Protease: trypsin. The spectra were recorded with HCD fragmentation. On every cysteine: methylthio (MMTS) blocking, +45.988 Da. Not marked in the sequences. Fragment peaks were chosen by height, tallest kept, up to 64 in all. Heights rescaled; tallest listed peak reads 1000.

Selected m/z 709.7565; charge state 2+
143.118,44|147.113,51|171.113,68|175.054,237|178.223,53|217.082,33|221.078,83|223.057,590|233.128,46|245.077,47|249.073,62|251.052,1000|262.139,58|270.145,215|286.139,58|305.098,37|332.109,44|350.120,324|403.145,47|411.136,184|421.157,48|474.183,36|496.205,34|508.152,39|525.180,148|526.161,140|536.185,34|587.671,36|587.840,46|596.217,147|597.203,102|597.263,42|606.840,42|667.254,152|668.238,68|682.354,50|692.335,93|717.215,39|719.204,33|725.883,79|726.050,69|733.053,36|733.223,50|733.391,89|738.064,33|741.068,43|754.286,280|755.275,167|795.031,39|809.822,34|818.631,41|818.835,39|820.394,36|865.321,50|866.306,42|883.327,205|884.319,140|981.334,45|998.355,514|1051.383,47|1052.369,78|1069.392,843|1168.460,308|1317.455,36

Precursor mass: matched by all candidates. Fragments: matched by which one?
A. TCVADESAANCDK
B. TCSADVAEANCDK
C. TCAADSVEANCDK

A, peptide TCVADESAANCDK. Match counts for b and y ions: 16 for A, 8 for B and 9 for C.

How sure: 99%
Explained peaks: 251.052 b2, 1069.392 y10, 223.057 a2, 998.355 y9, 350.120 b3, 1168.460 y11, 754.286 y7, 883.327 y8, 411.136 y3, 667.254 y6, 525.180 y4, 596.217 y5, 221.078 internal-CV-CO, 1052.369 y10-NH3, 171.113 internal-VA, 249.073 internal-CV, 286.139 internal-VAD, 262.139 y2, 147.113 y1, 865.321 y8-H2O, 421.157 b4, 245.077 internal-DE, 403.145 b4-H2O, 1051.383 y10-H2O, 981.334 y9-NH3, 332.109 b3-H2O, 143.118 internal-VA-CO, 866.306 y8-NH3, 508.152 y4-NH3, 1317.455 y12, 536.185 b5, 217.082 internal-ES